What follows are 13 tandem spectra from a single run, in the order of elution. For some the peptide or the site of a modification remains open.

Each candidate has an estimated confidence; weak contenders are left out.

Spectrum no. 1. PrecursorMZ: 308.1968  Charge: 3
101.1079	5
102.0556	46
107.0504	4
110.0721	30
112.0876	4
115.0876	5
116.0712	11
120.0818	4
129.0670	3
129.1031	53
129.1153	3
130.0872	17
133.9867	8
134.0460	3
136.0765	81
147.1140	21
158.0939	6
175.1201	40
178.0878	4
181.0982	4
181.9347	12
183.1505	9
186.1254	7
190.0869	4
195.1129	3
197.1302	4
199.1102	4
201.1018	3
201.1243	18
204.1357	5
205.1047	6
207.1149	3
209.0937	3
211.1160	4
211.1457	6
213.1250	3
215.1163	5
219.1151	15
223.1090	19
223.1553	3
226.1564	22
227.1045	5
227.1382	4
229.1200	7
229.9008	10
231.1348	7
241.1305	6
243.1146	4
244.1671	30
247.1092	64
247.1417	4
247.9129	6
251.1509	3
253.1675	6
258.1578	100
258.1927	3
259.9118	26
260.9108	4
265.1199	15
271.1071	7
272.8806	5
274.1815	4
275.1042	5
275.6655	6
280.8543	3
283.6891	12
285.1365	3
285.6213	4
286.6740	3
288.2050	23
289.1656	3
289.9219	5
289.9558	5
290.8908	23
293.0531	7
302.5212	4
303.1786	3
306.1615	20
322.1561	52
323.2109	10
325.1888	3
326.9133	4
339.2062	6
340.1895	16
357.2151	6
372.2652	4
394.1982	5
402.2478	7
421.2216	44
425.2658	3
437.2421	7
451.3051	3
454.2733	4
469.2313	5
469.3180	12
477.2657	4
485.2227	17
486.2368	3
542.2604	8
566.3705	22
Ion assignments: y1 +K 147.1140, y2 +P 244.1671, y3 +K 372.2652, y4 +P 469.3180, y5 +P 566.3705, y5^2 283.6891, b3 +KVE 357.2151, b4 +P 454.2733, y1-H2O 129.1031, y1-NH3 130.0872, y2-H2O 226.1564, y2-NH3 227.1382, y4-H2O 451.3051, b2-NH3 211.1457, b3-H2O 339.2062, b3-NH3 340.1895, b4-NH3 437.2421, a1 101.1079, p-NH3^3 302.5212, Imm-E 102.0556
Likeliest peptide: KVEPPKPK, 0.90
PTMs: none
Precursor mass error: +4.1 ppm

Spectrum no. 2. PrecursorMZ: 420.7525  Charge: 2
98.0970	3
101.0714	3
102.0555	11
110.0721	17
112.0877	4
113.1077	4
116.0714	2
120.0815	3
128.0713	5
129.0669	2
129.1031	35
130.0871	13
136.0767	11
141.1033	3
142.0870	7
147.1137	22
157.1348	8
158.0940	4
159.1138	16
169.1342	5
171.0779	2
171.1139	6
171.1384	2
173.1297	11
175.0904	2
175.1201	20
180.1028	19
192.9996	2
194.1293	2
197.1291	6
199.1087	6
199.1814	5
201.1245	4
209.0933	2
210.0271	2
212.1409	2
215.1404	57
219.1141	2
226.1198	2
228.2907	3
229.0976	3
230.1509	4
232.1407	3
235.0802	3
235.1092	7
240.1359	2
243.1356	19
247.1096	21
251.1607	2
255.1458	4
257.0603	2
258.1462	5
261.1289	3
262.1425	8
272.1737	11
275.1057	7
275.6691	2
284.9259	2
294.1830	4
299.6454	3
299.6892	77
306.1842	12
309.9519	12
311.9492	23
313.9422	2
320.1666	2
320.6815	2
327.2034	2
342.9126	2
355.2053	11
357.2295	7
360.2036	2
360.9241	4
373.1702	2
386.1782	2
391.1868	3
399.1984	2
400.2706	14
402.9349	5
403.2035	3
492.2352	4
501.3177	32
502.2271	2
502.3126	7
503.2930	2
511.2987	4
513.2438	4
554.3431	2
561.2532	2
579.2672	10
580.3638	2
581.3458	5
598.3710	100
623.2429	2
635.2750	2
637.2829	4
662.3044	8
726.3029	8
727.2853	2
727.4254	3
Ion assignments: y1 +R 175.1201, y2 +P 272.1737, y3 +K 400.2706, y4 +T 501.3177, y4^2 251.1607, y5 +P 598.3710, y5^2 299.6892, b2 +LE 243.1356, y1-NH3 158.0940, y2-NH3 255.1458, y5-H2O 580.3638, y5-NH3 581.3458, y6-H2O^2 355.2053, a2 215.1404, int(PT-CO) 171.1139, int(PT) 199.1087, int(TK-H2O) 212.1409, int(TK) 230.1509, int(PTK) 327.2034, Imm-E 102.0555, Imm-R-NH3 112.0877
Likeliest peptide: LEPTKPR, 0.95
PTMs: none
Precursor mass error: +4.7 ppm
From protein: Strictosidine synthase conserved region domain-containing protein (A0A8R2APC6)
Protein positions: 43-49
Taxon: Bombyx mori
Probable second peptide in the scan: IM(+15.99)STEDK, charge 2, m/z 420.20; its peaks: y1 147.1137, b2 261.1289, y2 262.1425, y3 391.1868, y4 492.2352, y5 579.2672, y6 726.3029

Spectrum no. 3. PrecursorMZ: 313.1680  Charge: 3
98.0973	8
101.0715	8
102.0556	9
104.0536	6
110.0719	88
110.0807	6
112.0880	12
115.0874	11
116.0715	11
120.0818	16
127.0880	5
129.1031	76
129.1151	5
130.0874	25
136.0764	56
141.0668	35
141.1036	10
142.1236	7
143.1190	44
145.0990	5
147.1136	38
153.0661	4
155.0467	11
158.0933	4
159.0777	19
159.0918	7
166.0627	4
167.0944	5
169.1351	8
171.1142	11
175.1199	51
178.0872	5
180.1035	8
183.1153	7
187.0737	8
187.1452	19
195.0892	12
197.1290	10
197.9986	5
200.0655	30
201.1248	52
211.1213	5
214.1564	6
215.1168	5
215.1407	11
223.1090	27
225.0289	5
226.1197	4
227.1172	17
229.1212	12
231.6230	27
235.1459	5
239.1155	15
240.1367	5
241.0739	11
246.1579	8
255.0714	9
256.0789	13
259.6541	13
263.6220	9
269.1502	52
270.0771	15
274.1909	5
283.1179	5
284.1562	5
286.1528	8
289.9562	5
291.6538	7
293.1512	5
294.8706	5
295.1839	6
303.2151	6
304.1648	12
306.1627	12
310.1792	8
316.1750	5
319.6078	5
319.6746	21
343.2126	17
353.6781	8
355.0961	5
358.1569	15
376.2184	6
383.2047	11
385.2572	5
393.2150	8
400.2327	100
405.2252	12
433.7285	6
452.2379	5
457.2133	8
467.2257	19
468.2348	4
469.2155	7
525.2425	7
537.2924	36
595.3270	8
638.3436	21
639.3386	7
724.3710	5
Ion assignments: y1 +R 175.1199, y2 +A 246.1579, y3 +P 343.2126, y4 +G 400.2327, y5 +H 537.2924, y5^2 269.1502, y6 +T 638.3436, y6^2 319.6746, y7^2 +L 376.2184, y8^2 +D 433.7285, b2 +AD 187.0737, y1-NH3 158.0933, y4-NH3 383.2047, a2 159.0777, int(GPA) 226.1197, int(DLTH) 467.2257, Imm-H 110.0719, Imm-R-NH3 112.0880, Imm-R 129.1151
Likeliest peptide: ADLTHGPAR, 0.99
PTMs: none
Precursor mass error: +4.7 ppm
From protein: Protein MEMO1 (A0A8R2AJF4)
Protein positions: 31-39
Taxon: Bombyx mori

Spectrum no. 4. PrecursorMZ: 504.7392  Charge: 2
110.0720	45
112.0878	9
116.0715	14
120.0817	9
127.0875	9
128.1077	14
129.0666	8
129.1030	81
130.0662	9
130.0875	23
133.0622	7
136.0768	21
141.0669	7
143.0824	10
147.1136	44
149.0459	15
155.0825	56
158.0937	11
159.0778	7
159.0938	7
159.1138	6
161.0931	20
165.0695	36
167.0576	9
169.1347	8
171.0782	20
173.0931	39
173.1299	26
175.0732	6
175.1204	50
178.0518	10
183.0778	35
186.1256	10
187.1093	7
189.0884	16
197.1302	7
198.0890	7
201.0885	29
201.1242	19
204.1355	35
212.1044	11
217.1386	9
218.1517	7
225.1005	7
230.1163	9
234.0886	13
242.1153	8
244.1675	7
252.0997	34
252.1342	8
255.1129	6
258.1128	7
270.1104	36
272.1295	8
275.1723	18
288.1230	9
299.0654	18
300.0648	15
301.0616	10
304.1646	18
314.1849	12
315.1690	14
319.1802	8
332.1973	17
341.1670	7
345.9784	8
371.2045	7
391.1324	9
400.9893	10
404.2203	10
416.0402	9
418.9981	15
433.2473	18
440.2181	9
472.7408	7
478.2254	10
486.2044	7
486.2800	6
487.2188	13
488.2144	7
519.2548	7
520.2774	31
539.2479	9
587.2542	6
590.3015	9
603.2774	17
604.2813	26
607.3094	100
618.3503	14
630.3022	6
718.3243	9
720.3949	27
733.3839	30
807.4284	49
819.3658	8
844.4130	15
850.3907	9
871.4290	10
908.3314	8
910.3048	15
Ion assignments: y1 +K 147.1136, y2 +A 218.1517, y3 +G 275.1723, y4 +E 404.2203, y6 +LT 618.3503, y7 +D 733.3839, b3 +M(+15.99)QD 391.1324, y1-H2O 129.1030, y1-NH3 130.0875, y2-NH3 201.1242, y8-NH3 844.4130, b2-CH4SO 212.1044, b4-CH4SO 440.2181, b4-H2O 486.2044, b5-H2O 587.2542, p-CH4SO^2 472.7408
Likeliest peptide: M(+15.99)QDLTEGAK, 0.90
PTMs: oxidation on M1
Precursor mass error: +4.4 ppm
From protein: Eukaryotic translation initiation factor 5 (733088, Q0ZB74)
Protein positions: 240-248
Taxon: Bombyx mori

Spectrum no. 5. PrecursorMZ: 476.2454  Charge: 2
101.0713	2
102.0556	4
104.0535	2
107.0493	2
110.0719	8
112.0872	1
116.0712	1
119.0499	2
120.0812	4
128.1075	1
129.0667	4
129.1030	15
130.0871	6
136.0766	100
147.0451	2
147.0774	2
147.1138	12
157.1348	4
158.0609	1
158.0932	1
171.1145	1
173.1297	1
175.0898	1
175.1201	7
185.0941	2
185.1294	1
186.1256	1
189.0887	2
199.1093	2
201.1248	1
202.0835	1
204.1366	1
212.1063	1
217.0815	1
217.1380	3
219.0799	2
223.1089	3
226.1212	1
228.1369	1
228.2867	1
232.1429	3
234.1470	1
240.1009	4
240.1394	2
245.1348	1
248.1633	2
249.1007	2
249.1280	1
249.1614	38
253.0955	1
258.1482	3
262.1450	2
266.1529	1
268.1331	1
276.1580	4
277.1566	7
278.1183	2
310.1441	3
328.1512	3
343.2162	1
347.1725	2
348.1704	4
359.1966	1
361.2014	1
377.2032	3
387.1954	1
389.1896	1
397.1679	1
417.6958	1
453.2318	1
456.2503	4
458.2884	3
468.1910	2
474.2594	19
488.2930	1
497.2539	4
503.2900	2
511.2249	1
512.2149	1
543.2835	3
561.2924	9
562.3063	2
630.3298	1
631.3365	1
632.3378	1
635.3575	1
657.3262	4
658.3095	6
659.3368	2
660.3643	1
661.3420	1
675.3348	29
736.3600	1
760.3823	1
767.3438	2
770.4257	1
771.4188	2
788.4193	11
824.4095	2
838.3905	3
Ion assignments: y1 +K 147.1138, y2 +E 276.1580, y3 +T 377.2032, y4 +P 474.2594, y5 +S 561.2924, y6 +N 675.3348, y7 +L 788.4193, b2 +YL 277.1566, y1-H2O 129.1030, y1-NH3 130.0871, y2-H2O 258.1482, y3-H2O 359.1966, y4-H2O 456.2503, y5-H2O 543.2835, y6-H2O 657.3262, y6-NH3 658.3095, a2 249.1614, int(PT-CO) 171.1145, int(SP) 185.0941, int(PT) 199.1093, int(NS) 202.0835, int(LN) 228.1369, int(PTE-H2O) 310.1441, int(PTE) 328.1512, Imm-E 102.0556, Imm-Y 136.0766
Likeliest peptide: YLNSPTEK, 0.99
PTMs: none
Precursor mass error: +5.6 ppm

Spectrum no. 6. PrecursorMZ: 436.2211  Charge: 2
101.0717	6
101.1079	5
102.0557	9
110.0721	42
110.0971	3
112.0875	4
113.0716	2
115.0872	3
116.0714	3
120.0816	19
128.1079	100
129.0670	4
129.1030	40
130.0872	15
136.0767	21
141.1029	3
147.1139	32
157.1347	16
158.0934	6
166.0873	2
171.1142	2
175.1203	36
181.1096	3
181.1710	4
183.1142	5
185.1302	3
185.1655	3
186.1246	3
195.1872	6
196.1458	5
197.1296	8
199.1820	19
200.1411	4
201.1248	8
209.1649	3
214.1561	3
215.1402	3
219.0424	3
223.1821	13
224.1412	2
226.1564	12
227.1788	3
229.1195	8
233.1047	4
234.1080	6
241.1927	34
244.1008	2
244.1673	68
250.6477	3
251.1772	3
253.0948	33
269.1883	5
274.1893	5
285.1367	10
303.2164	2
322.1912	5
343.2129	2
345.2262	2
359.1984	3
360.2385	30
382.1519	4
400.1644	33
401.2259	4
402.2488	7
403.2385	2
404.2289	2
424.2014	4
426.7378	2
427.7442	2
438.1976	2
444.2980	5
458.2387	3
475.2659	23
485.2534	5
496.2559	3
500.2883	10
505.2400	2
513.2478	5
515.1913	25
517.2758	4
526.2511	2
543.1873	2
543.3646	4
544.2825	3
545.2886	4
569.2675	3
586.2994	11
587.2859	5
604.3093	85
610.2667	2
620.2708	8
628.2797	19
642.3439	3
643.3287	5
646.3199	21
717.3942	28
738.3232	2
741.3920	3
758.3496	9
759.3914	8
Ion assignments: y1 +K 147.1139, y2 +P 244.1673, y3 +D 359.1984, y4 +H 496.2559, y5 +F 643.3287, y6 +D 758.3496, b2 +ID 229.1195, b4 +FH 513.2478, b5 +D 628.2797, y1-H2O 129.1030, y1-NH3 130.0872, y2-H2O 226.1564, b5-H2O 610.2667, a2 201.1248, a4 485.2534, int(DFH) 400.1644, int(DFHD) 515.1913, Imm-K 101.1079, Imm-H 110.0721, Imm-F 120.0816
Likeliest peptide: IDFHDPK, 0.99
PTMs: none
Precursor mass error: +4.7 ppm

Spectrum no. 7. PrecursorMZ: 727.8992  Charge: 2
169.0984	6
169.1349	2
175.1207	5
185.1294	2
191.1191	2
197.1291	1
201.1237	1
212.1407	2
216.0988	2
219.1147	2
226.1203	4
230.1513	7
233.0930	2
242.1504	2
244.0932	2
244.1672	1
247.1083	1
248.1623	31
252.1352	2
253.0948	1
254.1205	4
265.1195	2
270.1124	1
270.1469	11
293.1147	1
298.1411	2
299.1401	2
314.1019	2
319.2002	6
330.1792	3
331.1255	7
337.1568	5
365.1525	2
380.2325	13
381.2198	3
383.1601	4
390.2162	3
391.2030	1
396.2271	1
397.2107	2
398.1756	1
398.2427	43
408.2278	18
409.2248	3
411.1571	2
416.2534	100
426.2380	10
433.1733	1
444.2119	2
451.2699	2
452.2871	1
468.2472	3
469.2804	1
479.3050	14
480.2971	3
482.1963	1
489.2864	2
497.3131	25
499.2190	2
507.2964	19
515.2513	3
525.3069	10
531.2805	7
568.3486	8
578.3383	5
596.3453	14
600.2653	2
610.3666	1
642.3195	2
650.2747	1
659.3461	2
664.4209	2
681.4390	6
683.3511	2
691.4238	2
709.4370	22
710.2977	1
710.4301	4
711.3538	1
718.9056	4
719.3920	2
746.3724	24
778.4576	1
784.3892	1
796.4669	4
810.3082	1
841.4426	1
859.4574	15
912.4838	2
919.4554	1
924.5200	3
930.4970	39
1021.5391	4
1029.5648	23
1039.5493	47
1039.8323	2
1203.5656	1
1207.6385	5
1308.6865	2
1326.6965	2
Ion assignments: y6 746.3724, y7 +I 859.4574, y9 +AV 1029.5648, b4 426.2380, b6 +AV 596.3453, b7 +I 709.4370, b12 1308.6865, y2-NH3 201.1237, b4-H2O 408.2278, b6-H2O 578.3383, b7-H2O 691.4238, a4 398.2427, a6 568.3486, a7 681.4390, p-NH3^2 719.3920, int(TPA-H2O) 252.1352, int(TPA) 270.1469
Likeliest peptide: LNTPAVIM(+15.99)HFPAK, 0.65; alternatively LNTAPVIM(+15.99)HFPAK, 0.10
Two adjacent residues could be the other way round.

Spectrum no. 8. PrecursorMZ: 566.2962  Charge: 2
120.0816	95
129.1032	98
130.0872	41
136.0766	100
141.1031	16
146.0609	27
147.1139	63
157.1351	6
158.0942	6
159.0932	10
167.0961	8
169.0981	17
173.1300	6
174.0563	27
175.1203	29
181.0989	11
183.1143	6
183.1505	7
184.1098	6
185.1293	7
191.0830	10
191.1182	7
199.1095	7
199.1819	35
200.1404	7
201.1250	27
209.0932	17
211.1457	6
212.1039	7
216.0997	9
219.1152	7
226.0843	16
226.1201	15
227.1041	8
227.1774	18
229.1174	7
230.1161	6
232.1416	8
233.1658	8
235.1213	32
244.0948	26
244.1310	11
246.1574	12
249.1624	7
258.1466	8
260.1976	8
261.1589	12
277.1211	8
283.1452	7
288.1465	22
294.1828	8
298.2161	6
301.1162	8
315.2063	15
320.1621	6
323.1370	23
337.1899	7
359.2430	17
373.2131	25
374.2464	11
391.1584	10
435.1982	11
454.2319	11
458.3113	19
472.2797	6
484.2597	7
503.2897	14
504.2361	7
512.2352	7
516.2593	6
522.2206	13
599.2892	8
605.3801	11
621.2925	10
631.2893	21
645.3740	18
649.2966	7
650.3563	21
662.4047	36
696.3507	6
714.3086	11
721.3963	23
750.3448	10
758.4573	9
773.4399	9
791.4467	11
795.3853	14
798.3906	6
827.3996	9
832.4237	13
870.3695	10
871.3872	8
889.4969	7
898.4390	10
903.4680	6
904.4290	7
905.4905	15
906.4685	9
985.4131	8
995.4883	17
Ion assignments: y1 +R 175.1203, y2 +A 246.1574, y3 +L 359.2430, y4 +V 458.3113, y5 +F 605.3801, y6 +G 662.4047, y7 +E 791.4467, y8 +N 905.4905, b2 +EP 227.1041, y1-NH3 158.0942, y6-NH3 645.3740, y7-H2O 773.4399, b2-H2O 209.0932, b3-H2O 323.1370, a2 199.1095, int(NEG) 301.1162, Imm-F 120.0816
Likeliest peptide: EPNEGFVLAR, 0.99
PTMs: none
Precursor mass error: +5.1 ppm

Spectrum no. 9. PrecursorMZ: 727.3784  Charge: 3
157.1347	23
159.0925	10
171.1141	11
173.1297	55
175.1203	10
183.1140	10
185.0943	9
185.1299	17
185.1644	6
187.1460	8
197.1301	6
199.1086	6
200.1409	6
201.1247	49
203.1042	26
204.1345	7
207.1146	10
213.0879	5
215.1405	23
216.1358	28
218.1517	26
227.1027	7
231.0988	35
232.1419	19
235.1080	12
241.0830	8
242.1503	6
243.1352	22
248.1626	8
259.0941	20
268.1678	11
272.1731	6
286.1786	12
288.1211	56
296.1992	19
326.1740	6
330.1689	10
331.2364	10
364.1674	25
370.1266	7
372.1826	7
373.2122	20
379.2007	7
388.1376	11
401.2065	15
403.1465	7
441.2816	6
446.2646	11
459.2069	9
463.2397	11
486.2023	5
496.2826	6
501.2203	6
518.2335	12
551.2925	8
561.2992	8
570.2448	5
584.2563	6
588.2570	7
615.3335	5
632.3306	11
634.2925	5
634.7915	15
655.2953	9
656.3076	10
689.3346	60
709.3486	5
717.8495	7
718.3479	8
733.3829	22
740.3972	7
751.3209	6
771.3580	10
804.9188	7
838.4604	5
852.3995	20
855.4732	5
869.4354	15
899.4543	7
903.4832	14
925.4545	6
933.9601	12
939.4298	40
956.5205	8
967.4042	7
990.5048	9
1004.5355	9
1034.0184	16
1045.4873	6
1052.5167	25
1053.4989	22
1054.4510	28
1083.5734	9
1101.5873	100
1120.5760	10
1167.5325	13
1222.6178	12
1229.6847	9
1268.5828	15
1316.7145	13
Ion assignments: y2 +AK 218.1517, y3 +I 331.2364, y4 +D 446.2646, y6 +AD 632.3306, y7 +T 733.3829, y9 +GI 903.4832, y10 +T 1004.5355, y11 +P 1101.5873, y11^2 551.2925, y12 +K 1229.6847, y13 +S 1316.7145, y14^2 +Y 740.3972, y15^2 +E 804.9188, y16^2 +E 869.4354, y17^2 +E 933.9601, y18^2 +L 990.5048, y19^2 +S 1034.0184, b2 +IS 201.1247, b17^2 925.4545, y2-H2O 200.1409, y11-H2O 1083.5734, b2-H2O 183.1140, b3-H2O 296.1992, a2 173.1297, int(ITA-H2O) 268.1678, int(ITA) 286.1786, int(SLE) 330.1689, int(EEE-H2O) 370.1266, int(LEE) 372.1826, int(TGIT) 373.2122, int(YSK) 379.2007, int(EEE) 388.1376, int(TADD) 403.1465, int(LEEE) 501.2203
Likeliest peptide: ISLEEEYSKPTGITADDIAK, 0.99
PTMs: none
Precursor mass error: +10.9 ppm
Probable second peptide in the scan: TEGLLSYPEVC(+57.02)GK, charge 2, m/z 726.86; its peaks: y2 204.1345, b2 231.0988, b3 288.1211, y3 364.1674, b4 401.2065, y4 463.2397, y6 689.3346, y7 852.3995, y8 939.4298, y9 1052.5167, y11 1222.6178

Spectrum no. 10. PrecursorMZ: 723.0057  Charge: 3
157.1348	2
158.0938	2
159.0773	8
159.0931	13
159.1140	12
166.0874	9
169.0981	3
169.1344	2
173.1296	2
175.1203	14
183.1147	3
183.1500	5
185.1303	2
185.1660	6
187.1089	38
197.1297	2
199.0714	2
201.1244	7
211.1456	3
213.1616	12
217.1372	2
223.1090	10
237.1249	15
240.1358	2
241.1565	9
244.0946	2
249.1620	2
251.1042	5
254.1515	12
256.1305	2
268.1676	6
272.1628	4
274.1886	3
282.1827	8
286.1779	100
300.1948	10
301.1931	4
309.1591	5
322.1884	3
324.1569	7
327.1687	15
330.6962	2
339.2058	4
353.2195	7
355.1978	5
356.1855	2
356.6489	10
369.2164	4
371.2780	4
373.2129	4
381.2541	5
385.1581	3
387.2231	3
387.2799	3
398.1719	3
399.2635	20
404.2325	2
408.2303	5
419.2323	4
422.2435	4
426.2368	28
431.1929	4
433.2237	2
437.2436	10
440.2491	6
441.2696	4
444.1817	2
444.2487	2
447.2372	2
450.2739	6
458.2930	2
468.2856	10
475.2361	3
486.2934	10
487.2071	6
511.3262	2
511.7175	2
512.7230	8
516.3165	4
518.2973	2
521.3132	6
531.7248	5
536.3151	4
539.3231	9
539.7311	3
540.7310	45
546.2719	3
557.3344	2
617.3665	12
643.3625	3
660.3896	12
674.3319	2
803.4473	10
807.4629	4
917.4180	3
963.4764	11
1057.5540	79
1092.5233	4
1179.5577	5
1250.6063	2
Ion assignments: y1 +R 175.1203, y2 +V 274.1886, y4 +EI 516.3165, y5 +T 617.3665, y6 +W 803.4473, y7 +C(+57.02) 963.4764, y8 +E 1092.5233, y9 +S 1179.5577, b6 475.2361, b7 +A 546.2719, b8 +Q 674.3319, b10 +QD 917.4180, y1-NH3 158.0938, a6 447.2372, Imm-W 159.0931
Likeliest peptide: AAAGGFAQQDASEC(+57.02)WTEIVR, 0.90
PTMs: carbamidomethylation on C14
Precursor mass error: +7.0 ppm

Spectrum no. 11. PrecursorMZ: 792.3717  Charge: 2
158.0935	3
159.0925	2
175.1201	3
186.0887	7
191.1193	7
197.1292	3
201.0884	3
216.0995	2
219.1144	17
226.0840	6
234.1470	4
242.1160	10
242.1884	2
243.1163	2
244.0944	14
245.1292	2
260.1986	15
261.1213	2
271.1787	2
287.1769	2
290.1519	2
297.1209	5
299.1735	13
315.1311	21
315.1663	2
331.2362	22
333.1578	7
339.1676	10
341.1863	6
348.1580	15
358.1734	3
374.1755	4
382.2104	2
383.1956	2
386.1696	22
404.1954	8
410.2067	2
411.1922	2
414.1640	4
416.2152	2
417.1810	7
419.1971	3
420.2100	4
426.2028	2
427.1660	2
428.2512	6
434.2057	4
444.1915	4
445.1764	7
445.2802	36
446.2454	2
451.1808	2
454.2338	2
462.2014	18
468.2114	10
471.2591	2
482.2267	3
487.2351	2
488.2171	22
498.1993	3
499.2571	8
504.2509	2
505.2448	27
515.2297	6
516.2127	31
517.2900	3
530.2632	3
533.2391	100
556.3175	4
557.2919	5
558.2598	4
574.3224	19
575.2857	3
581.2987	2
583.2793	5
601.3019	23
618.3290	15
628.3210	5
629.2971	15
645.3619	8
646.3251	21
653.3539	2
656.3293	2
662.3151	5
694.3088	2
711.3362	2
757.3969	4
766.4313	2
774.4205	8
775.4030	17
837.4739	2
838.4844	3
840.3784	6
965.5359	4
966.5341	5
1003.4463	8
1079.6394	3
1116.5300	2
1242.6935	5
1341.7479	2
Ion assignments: y2 +SK 234.1470, y4 +GE 420.2100, y5 +Y 583.2793, y6 +Q 711.3362, y7 +E 840.3784, y8 +Y 1003.4463, y9 +L 1116.5300, b3 +(-17.03)-QLN 339.1676, b4 +E 468.2114, b5 +L 581.2987, y6-NH3 694.3088, b4-NH3 451.1808, a2 197.1292
Likeliest peptide: (-17.03)-QLNELYEQYGESK, 0.90
PTMs: cyclisation to pyroglutamate on the N-terminus
Precursor mass error: +8.7 ppm
From protein: Glutathione peroxidase (gpx, Q4H1F9)
Protein positions: 85-97
Taxon: Bombyx mori

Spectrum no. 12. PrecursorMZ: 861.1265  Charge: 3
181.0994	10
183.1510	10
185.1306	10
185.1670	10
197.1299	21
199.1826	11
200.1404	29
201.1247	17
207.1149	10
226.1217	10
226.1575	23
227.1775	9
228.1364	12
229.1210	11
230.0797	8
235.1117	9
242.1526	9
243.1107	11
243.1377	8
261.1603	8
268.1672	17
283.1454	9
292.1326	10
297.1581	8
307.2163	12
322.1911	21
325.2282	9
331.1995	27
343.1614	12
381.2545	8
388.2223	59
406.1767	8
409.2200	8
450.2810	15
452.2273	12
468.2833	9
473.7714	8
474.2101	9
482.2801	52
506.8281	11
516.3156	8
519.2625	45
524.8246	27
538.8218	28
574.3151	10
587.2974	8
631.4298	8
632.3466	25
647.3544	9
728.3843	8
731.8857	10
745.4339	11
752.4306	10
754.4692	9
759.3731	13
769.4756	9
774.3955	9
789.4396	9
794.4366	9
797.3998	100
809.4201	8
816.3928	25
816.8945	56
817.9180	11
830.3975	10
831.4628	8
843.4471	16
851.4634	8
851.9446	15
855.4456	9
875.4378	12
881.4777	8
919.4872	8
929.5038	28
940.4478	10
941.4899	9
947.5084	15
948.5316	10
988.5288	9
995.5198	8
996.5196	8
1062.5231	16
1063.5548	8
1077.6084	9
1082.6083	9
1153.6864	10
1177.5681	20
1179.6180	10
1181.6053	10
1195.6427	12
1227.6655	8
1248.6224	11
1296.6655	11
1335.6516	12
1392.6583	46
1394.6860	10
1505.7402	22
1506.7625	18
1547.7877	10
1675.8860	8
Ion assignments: y3 +PSK 331.1995, y4 +G 388.2223, y5 +M 519.2625, y6 +L 632.3466, y7 +L 745.4339, y8 +W(+15.99) 947.5084, y9 +D 1062.5231, y10 +D 1177.5681, y11 +A 1248.6224, y12 +S 1335.6516, y13 +G 1392.6583, y14 +L 1505.7402, b2 +KP 226.1575, b3 +V 325.2282, b7 769.4756, b9^2 +HG 482.2801, b10^2 +L 538.8218, y8-H2O 929.5038, b3-H2O 307.2163, b9-NH3^2 473.7714, b16-NH3^2 809.4201, p-NH3^3 855.4456, int(PVA) 268.1672, int(PVAL) 381.2545
Likeliest peptide: KPVALLM(+15.99)HGLLGSADDW(+15.99)LLMGPSK, 0.99
PTMs: oxidation on M7 and oxidation on W17
Precursor mass error: +5.1 ppm
From protein: Egg-specific protein (693022, Q17219)
Protein positions: 233-256
Taxon: Bombyx mori

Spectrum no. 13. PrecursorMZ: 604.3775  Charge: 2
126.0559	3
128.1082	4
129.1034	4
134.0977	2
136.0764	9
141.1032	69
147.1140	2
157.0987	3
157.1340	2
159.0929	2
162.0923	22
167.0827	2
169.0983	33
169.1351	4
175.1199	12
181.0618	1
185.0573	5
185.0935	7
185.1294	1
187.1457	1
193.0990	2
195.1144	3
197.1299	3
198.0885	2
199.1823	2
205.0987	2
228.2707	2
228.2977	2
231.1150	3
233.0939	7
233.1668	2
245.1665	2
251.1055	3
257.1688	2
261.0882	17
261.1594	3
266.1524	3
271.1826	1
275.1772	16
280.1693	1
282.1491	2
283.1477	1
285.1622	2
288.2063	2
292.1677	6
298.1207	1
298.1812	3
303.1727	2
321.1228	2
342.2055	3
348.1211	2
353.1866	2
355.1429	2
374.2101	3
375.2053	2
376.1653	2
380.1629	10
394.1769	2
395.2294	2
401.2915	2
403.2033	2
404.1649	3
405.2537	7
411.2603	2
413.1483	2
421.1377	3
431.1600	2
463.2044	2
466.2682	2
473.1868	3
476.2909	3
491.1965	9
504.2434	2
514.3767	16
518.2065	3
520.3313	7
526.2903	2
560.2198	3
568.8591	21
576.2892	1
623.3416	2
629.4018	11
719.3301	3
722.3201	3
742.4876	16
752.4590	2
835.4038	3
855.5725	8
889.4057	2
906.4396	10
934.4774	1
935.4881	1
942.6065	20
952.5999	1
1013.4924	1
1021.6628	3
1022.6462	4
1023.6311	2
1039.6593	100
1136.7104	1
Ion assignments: y1 +R 175.1199, y2 +L 288.2063, y3 +L 401.2915, y4 +L 514.3767, y5 +D 629.4018, y6 +L 742.4876, y7 +L 855.5725, y8 +S 942.6065, y9 +P 1039.6593, y9^2 520.3313, y10 +P 1136.7104, y10^2 568.8591, b2 +AP 169.0983, b3 +P 266.1524, b4 +S 353.1866, b5 +L 466.2682, a2 141.1032, int(PS-CO) 157.0987, int(PS-H2O) 167.0827, int(PS) 185.0935, int(PP) 195.1144, int(PPS) 282.1491, int(LLD) 342.2055, int(PPSL) 395.2294, int(PSLL) 411.2603, int(PSLLD) 526.2903, int(PPSLLD) 623.3416
Likeliest peptide: APPSLLDLLLR, 0.99
PTMs: none
Precursor mass error: +5.7 ppm
From protein: Eukaryotic translation initiation factor 4E transporter-like (A0A8R2QZT8)
Protein positions: 520-530
Taxon: Bombyx mori

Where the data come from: Sample: Bombyx mori. Recorded for this sample: material: whole animal; time: egg, freshly laid (white); stage: egg. Peptides were produced with trypsin as the protease. The peptide ions were fragmented by HCD; the mass spectrometer was Orbitrap Exploris 480.